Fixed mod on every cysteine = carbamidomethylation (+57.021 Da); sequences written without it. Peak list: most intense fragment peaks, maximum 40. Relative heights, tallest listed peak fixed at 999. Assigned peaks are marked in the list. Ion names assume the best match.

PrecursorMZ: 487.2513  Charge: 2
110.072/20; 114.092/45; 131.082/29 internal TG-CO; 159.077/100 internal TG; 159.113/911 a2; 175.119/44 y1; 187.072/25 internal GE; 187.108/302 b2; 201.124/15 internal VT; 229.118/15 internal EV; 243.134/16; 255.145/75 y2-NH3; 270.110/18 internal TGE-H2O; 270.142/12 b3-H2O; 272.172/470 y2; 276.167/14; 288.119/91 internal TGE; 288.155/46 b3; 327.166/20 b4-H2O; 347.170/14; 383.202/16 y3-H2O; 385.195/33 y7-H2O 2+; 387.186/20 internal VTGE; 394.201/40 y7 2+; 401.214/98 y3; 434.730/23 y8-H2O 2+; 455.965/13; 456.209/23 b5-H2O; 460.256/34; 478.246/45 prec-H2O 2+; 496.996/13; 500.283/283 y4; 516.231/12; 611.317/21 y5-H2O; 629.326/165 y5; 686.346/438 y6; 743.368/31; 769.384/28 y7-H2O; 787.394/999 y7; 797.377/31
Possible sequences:
1. SVTGEVEPR (99%)
PTMs: none
Molecular formula: C40H68N12O16
Monoisotopic mass: 972.4876 Da
Bonds covered: 7 of 8
Residues the ladder does not order: S1-V2

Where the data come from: Sample organism: Homo sapiens. Fragmentation mode: HCD.